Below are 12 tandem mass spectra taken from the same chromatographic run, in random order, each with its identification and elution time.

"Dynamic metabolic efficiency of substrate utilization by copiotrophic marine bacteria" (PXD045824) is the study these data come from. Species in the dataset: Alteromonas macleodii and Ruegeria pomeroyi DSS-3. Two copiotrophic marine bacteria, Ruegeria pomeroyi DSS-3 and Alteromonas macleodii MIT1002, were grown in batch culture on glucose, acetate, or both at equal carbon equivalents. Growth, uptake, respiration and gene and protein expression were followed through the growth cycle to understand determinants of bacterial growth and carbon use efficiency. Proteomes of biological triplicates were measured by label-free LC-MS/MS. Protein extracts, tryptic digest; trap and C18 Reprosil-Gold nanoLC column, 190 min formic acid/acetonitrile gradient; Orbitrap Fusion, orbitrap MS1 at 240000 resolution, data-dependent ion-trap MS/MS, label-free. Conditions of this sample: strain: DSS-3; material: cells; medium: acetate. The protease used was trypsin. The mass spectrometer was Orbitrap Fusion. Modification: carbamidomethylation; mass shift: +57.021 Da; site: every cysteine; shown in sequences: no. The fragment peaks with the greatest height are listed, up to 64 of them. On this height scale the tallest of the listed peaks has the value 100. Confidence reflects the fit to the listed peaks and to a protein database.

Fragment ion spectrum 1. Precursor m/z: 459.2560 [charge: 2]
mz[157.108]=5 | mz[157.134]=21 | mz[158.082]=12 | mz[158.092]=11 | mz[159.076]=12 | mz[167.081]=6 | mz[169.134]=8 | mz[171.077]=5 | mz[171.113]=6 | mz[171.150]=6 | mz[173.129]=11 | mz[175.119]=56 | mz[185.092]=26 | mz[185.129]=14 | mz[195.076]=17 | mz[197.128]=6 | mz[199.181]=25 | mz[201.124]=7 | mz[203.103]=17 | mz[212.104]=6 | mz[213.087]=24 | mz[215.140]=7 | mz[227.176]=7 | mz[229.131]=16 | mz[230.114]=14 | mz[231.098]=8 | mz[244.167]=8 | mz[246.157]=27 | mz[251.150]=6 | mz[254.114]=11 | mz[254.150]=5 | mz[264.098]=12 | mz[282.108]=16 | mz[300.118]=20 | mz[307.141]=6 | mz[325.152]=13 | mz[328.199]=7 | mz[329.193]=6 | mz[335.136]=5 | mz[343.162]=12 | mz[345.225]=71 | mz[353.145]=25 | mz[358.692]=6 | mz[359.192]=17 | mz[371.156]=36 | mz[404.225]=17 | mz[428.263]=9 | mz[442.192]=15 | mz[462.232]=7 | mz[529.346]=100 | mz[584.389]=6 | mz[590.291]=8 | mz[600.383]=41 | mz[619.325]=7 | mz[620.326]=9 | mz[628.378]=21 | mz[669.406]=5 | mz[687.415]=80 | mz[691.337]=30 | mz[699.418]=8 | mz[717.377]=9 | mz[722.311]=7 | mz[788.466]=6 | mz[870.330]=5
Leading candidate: LITADGTAR, probability 0.99
What each peak is:
mz,ion
175.119,y1
691.337,y7
246.157,y2
199.181,a2
404.225,y4
229.131,y2-NH3
158.092,y1-NH3
590.291,y6
227.176,b2
329.193,y3-H2O
157.108,y1-H2O
Elution time: 40.9 minutes

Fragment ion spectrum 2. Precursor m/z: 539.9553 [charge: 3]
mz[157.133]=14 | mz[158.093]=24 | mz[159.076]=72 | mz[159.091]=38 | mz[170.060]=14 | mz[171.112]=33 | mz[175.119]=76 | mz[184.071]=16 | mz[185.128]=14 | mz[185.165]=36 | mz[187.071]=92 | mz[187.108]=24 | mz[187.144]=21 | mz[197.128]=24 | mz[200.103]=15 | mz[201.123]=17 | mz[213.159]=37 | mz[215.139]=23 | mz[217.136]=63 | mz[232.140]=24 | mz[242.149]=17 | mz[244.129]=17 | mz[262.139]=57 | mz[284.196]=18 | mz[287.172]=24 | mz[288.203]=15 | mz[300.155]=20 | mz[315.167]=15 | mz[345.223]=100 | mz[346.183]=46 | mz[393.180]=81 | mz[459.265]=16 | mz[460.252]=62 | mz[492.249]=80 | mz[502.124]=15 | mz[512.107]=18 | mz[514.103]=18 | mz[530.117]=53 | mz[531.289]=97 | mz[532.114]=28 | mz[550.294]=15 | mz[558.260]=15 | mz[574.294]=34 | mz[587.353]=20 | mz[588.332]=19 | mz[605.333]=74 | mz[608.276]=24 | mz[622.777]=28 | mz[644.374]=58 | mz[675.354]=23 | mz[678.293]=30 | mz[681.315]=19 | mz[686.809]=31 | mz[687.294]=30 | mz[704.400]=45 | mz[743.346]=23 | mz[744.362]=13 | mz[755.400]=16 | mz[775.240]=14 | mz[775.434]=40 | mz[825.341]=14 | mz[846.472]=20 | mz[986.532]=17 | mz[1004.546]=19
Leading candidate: GELGSGLGTAAVIVMDK, probability 0.99
What each peak is:
mz,ion
187.071,b2
393.180,y3
492.249,y4
605.333,y5
159.076,a2
262.139,y2
704.400,y6
775.434,y7
846.472,y8
300.155,b3
1004.546,y10
284.196,internal AVI
242.149,internal AAV
986.532,y10-H2O
244.129,y2-H2O
315.167,internal LGSG
Elution time: 106.2 minutes

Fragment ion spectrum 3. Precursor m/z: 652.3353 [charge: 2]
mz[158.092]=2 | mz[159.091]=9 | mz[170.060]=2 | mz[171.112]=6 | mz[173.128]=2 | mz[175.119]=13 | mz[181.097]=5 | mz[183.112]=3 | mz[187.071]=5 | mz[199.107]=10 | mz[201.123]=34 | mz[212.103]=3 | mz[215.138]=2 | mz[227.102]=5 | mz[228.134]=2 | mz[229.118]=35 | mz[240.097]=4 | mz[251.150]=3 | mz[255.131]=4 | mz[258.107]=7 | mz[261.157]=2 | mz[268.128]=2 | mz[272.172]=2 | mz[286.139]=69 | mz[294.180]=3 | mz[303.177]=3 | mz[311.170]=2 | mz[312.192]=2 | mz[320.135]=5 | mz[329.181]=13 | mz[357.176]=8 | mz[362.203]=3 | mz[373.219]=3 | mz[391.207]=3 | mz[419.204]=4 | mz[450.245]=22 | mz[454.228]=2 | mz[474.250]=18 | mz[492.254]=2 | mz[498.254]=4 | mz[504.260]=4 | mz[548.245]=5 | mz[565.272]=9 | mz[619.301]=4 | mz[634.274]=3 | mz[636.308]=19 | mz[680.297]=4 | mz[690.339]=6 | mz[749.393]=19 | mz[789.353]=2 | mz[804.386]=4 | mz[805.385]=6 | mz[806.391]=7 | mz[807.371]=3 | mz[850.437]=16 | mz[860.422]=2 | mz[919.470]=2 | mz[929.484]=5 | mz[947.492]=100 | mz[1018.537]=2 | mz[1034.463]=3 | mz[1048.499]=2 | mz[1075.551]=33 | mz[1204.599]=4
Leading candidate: VEGAPTLADFQR, probability 0.99
What each peak is:
mz,ion
947.492,y8
286.139,b3
229.118,b2
201.123,a2
1075.551,y10
450.245,y3
636.308,y5
749.393,y6
474.250,y8 2+
850.437,y7
175.119,y1
329.181,a4
199.107,internal PT
565.272,y4
357.176,b4
258.107,internal EGA
171.112,internal PT-CO
548.245,y4-NH3
181.097,internal PT-H2O
929.484,y8-H2O
187.071,internal EG
240.097,internal EGA-H2O
498.254,internal PTLAD
1204.599,y11
294.180,internal PTL-H2O
303.177,y2
1018.537,y9
454.228,b5
158.092,y1-NH3
312.192,internal PTL
268.128,b3-H2O
215.138,internal TL
Elution time: 83.9 minutes

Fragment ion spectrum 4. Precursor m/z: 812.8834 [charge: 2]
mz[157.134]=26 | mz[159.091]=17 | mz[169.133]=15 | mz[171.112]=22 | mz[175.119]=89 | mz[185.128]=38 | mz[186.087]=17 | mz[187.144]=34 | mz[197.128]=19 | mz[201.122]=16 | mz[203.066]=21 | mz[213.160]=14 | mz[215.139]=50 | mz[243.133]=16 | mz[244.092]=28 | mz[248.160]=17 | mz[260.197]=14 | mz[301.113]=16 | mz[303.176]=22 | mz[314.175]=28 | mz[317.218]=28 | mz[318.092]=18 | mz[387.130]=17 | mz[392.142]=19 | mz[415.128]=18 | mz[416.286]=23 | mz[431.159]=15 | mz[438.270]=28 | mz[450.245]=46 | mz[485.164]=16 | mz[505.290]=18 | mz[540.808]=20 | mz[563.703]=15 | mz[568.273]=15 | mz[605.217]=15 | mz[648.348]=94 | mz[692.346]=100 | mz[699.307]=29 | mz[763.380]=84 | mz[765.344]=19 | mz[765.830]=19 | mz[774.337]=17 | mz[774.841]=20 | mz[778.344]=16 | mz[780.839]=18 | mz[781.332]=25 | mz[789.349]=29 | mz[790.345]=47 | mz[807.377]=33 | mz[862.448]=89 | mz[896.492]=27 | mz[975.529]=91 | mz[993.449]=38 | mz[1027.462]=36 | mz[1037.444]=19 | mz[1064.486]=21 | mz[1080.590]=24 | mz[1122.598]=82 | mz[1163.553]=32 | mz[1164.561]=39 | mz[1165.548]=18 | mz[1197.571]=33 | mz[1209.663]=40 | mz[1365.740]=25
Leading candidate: SDDGQFLVDGAMTIR, probability 0.99
What each peak is:
mz,ion
648.348,y6
975.529,y9
175.119,y1
862.448,y8
763.380,y7
1122.598,y10
244.092,internal DGA
203.066,b2
318.092,b3
301.113,internal DGQ
485.164,b5-H2O
Elution time: 102.7 minutes

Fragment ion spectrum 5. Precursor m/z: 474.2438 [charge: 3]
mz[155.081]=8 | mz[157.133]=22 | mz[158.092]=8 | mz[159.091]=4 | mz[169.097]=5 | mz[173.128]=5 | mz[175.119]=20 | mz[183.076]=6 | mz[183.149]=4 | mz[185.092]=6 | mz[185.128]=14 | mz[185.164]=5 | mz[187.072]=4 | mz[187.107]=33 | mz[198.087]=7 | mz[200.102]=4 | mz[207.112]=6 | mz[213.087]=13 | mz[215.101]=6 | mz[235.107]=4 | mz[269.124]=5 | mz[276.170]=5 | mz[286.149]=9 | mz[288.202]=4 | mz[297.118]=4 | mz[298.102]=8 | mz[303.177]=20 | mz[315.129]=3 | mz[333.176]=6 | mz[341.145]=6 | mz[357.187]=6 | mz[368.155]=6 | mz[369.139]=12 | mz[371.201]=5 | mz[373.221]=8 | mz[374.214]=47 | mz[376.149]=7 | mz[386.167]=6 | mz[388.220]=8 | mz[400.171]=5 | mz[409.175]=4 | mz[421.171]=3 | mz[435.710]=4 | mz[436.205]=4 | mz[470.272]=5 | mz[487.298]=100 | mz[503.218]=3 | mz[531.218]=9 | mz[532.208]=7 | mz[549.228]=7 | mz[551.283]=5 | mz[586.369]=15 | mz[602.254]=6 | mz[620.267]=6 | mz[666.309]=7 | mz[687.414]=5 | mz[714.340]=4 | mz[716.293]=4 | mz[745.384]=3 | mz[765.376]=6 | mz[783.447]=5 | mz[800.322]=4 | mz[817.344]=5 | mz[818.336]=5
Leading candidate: QADAYANTVLAGAR, probability 0.99
What each peak is:
mz,ion
487.298,y5
374.214,y4
157.133,internal LA-CO
303.177,y3
175.119,y1
586.369,y6
185.128,internal LA
369.139,b4-NH3
286.149,y3-NH3
531.218,b5-H2O
298.102,b3-NH3
158.092,y1-NH3
549.228,b5
532.208,b5-NH3
602.254,b6-H2O
368.155,b4-H2O
357.187,y4-NH3
183.076,b2-NH3
386.167,b4
207.112,internal AY-CO
620.267,b6
687.414,y7
818.336,b8-NH3
470.272,y5-NH3
817.344,b8-H2O
783.447,y8-H2O
200.102,b2
235.107,internal AY
297.118,b3-H2O
187.072,internal AD
716.293,b7-H2O
315.129,b3
421.171,internal ADAY
Elution time: 74.5 minutes

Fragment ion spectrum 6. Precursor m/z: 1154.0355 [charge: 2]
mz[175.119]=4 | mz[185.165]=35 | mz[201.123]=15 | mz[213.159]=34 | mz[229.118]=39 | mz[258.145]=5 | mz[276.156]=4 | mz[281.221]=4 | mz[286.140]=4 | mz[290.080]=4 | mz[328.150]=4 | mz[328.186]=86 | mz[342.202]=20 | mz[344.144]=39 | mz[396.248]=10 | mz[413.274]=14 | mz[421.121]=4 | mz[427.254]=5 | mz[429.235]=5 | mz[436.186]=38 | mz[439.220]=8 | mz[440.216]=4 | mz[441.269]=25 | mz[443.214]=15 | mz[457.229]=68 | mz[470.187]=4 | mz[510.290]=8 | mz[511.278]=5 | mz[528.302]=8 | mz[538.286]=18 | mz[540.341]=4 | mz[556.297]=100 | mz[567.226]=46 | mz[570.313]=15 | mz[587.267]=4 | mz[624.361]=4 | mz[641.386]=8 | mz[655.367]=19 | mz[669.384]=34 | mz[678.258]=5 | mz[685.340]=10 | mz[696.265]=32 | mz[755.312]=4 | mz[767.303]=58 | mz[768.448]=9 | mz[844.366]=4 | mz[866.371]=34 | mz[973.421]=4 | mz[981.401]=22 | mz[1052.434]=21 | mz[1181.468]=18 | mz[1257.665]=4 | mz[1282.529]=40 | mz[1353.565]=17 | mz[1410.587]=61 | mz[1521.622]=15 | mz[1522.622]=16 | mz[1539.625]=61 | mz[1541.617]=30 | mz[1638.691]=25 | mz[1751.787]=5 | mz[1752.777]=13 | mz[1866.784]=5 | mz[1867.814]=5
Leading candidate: VIDLDLVEGATEADVAEMCEK, probability 0.99
What each peak is:
mz,ion
556.297,b5
328.186,b3
457.229,internal IDLD
1539.625,y14
1410.587,y13
767.303,y6
567.226,y4
1282.529,y11
344.144,internal DLD
229.118,internal ID
436.186,y3
185.165,a2
866.371,y7
213.159,b2
669.384,b6
696.265,y5
441.269,b4
1638.691,y15
981.401,y8
1052.434,y9
342.202,internal IDL
1181.468,y10
538.286,b5-H2O
1353.565,y12
1522.622,y14-H2O 13C
201.123,internal ID-CO
1521.622,y14-H2O
413.274,a4
768.448,b7
528.302,a5
641.386,a6
258.145,y2-H2O
1751.787,y16
678.258,y5-H2O
1866.784,y17
290.080,internal CE
421.121,internal EMC
286.140,internal VEG
276.156,y2
Elution time: 123.6 minutes

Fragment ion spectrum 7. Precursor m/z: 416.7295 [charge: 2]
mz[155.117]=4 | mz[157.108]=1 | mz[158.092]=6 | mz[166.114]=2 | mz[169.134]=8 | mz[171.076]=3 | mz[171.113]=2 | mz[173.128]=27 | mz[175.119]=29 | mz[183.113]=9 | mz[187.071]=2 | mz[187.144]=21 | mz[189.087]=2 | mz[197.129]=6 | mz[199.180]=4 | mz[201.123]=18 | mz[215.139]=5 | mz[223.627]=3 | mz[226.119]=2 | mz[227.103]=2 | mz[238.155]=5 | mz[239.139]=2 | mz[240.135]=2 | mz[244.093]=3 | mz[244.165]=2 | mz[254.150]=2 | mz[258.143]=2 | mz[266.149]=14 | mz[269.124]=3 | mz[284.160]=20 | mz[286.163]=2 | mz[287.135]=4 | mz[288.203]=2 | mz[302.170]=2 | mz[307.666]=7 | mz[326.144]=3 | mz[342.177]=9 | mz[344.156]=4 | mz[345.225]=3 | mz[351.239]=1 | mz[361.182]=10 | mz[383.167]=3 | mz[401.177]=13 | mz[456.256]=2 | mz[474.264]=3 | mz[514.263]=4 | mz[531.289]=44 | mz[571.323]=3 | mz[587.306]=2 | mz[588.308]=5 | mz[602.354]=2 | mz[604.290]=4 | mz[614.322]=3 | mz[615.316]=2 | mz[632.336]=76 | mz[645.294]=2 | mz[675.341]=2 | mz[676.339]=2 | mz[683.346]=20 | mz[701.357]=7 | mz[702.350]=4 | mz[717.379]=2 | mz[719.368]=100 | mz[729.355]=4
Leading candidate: ISTLGGER, probability 0.99
What each peak is:
mz,ion
719.368,y7
632.336,y6
531.289,y5
175.119,y1
173.128,a2
187.144,internal TL-CO
284.160,b3-H2O
201.123,b2
266.149,y5 2+
401.177,y4-NH3
361.182,y3
183.113,b2-H2O
307.666,y6-H2O 2+
701.357,y7-H2O
158.092,y1-NH3
197.129,internal TL-H2O
215.139,internal TL
344.156,y3-NH3
287.135,y2-NH3
514.263,y5-NH3
244.093,internal GGE
171.076,internal ST-H2O
614.322,y6-H2O
171.113,internal LG
189.087,internal ST
302.170,b3
187.071,internal GE
157.108,y1-H2O
Elution time: 40.4 minutes

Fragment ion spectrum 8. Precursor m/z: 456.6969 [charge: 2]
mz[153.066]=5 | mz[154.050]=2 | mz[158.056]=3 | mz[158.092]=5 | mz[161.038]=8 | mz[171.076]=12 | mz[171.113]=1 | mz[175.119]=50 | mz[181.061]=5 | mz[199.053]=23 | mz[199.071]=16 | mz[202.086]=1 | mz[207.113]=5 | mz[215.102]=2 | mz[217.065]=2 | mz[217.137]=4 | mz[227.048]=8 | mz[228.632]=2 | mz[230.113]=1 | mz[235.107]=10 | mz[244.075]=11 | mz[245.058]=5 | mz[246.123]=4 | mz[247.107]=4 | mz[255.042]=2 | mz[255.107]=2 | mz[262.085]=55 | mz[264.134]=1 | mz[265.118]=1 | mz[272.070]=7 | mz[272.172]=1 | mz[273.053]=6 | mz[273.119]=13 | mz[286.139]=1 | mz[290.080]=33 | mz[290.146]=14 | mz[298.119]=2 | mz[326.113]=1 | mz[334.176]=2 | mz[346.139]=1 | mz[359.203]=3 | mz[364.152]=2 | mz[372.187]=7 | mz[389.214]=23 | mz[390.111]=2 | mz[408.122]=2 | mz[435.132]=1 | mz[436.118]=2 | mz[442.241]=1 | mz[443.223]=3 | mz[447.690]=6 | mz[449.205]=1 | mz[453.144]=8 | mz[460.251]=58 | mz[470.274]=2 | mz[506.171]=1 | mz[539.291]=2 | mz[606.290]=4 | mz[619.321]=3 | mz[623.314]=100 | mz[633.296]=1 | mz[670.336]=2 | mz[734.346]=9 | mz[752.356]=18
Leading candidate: CEYAVDR, probability 0.99
What each peak is:
mz,ion
623.314,y5
460.251,y4
262.085,a2
175.119,y1
290.080,b2
389.214,y3
752.356,y6
290.146,y2
273.119,y2-NH3
235.107,internal YA
734.346,y6-H2O
453.144,b3
272.070,b2-H2O
372.187,y3-NH3
447.690,parent-H2O 2+
158.092,y1-NH3
207.113,internal YA-CO
606.290,y5-NH3
443.223,y4-NH3
215.102,internal VD
364.152,internal EYA
334.176,internal YAV
435.132,b3-H2O
346.139,internal EYA-H2O
442.241,y4-H2O
171.113,internal AV
449.205,internal YAVD
286.139,internal AVD
506.171,b4-H2O
Elution time: 39.5 minutes

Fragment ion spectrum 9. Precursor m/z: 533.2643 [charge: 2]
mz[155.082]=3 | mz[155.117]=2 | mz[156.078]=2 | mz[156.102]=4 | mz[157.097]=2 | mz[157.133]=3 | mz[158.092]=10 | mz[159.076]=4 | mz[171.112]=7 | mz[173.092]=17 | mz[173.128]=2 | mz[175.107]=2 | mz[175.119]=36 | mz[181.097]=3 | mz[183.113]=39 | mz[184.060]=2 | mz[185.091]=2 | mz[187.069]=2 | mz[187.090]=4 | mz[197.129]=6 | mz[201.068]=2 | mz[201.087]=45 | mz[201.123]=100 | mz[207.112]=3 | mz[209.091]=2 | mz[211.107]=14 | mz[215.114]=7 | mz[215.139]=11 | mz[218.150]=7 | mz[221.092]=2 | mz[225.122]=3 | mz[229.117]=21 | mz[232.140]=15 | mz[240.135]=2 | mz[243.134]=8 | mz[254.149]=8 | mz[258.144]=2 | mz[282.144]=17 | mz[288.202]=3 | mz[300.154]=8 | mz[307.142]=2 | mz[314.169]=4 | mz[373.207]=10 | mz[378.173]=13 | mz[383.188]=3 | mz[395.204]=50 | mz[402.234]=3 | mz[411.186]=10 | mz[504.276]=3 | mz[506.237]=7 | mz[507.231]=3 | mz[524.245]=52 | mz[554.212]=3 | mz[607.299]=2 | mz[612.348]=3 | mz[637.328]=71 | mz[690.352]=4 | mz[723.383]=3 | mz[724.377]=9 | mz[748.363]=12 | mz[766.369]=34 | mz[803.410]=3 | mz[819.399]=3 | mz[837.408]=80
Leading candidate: EVAELEYGR, probability 0.99
What each peak is:
mz,ion
201.123,a2
837.408,y7
637.328,y5
524.245,y4
395.204,y3
201.087,internal AE
175.119,y1
766.369,y6
229.117,b2
282.144,b3-H2O
173.092,internal AE-CO
232.140,y2
211.107,b2-H2O
378.173,y3-NH3
748.363,y6-H2O
215.139,internal EL-CO
158.092,y1-NH3
411.186,b4-H2O
243.134,internal EL
300.154,b3
171.112,internal VA
215.114,y2-NH3
506.237,y4-H2O
314.169,internal AEL
225.122,internal EL-H2O
819.399,y7-H2O
221.092,internal YG
Elution time: 60.7 minutes

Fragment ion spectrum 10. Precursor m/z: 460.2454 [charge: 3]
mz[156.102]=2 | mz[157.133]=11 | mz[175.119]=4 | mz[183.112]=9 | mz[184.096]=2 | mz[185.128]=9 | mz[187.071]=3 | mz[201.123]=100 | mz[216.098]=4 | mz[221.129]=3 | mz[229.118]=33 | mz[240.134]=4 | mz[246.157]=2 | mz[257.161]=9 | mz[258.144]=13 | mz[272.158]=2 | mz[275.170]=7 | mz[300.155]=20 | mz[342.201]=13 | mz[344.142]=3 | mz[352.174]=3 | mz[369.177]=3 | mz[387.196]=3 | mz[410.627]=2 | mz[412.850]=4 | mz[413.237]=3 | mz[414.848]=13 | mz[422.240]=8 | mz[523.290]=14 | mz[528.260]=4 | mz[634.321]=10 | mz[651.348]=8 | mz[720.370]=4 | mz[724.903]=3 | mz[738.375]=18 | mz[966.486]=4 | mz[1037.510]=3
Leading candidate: DLIADISQTFQK, probability 0.99
What each peak is:
mz,ion
201.123,a2
229.118,b2
300.155,internal IAD
738.375,y6
523.290,y4
342.201,b3
258.144,y2-NH3
157.133,internal IA-CO
634.321,y5-NH3
185.128,internal IA
257.161,y2-H2O
422.240,y3
651.348,y5
275.170,y2
216.098,internal SQ
966.486,y8
720.370,y6-H2O
528.260,b5
1037.510,y9
413.237,b4
187.071,internal AD
Elution time: 123.4 minutes

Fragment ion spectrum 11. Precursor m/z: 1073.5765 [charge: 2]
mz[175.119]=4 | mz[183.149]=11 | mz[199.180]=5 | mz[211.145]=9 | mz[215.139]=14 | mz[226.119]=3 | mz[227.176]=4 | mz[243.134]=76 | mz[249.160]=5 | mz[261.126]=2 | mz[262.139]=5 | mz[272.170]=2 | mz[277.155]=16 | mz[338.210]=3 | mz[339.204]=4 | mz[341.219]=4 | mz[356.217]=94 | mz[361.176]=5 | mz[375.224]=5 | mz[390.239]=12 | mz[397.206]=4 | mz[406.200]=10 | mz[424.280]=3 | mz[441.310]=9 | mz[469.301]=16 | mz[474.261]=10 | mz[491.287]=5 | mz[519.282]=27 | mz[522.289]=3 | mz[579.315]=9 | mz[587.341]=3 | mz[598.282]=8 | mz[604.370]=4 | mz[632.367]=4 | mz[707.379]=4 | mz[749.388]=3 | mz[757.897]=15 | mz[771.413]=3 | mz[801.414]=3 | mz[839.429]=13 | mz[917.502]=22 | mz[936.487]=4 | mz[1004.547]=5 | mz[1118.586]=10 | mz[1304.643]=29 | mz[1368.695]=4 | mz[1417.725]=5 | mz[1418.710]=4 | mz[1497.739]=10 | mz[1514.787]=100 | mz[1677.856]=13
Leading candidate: IELLYPLGENSPIQGFLDK, probability 0.99
What each peak is:
mz,ion
1514.787,y14
356.217,b3
243.134,b2
1304.643,y12
519.282,internal ELLY
917.502,y8
277.155,internal LY
469.301,b4
757.897,y14 2+
215.139,a2
1677.856,y15
839.429,y15 2+
390.239,internal LLY
183.149,internal PL-CO
1118.586,y10
1497.739,y14-NH3
441.310,a4
579.315,y5
211.145,internal PL
598.282,internal PLGENS
249.160,internal LY-CO
1004.547,y9
262.139,y2
375.224,y3
1417.725,y13
199.180,internal LL-CO
707.379,y6
604.370,a5
227.176,internal LL
339.204,internal PIQ
632.367,b5
397.206,internal PLGE
338.210,b3-H2O
522.289,y4
749.388,y14-NH3 2+
261.126,internal YP
Elution time: 136.9 minutes

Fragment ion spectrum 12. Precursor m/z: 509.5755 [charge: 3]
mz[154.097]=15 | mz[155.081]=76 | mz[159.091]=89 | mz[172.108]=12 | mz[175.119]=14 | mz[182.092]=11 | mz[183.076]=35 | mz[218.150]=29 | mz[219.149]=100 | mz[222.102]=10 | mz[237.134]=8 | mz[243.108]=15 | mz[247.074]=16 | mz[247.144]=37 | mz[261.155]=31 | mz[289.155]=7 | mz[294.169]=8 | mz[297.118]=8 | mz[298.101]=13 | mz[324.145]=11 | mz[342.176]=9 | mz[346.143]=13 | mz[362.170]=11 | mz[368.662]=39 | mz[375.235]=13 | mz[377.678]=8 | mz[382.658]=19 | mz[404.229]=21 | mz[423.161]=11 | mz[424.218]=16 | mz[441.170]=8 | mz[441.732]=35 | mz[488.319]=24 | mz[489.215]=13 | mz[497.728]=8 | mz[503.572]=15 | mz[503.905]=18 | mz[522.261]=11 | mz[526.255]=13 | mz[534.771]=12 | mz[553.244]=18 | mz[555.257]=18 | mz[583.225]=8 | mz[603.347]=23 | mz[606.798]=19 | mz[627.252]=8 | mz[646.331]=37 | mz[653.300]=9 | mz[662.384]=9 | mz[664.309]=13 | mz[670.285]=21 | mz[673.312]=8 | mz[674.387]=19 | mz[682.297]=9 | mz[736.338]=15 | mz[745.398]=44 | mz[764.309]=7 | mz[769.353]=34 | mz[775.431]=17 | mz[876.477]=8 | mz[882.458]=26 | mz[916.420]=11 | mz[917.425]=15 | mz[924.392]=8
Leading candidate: QADGSWHVNQWAK, probability 0.99
What each peak is:
mz,ion
159.091,Imm-W
745.398,y6
646.331,y5
183.076,b2-NH3
441.732,y7 2+
218.150,y2
882.458,y7
404.229,y3
606.798,y10 2+
382.658,b7-H2O 2+
553.244,b10-H2O 2+
503.905,parent-H2O 3+ 13C
503.572,parent-H2O 3+
243.108,internal NQ
526.255,y8-NH3 2+
664.309,y11 2+
298.101,b3-NH3
489.215,b9-H2O 2+
534.771,y8 2+
172.108,a2
182.092,b2-H2O
324.145,internal WH
342.176,internal VNQ
682.297,b12-NH3 2+
441.170,b5-H2O
627.252,b6-H2O
297.118,b3-H2O
237.134,internal HV
764.309,b7-H2O
Probable co-eluting peptide: HRPMMTTADLSLR [z=3] - y1 175.119, b2 294.169, y3 375.235, y4 488.319, b4 522.261, y5 603.347, b5 653.300, y7 775.431, y8 876.477
Elution time: 71.0 minutes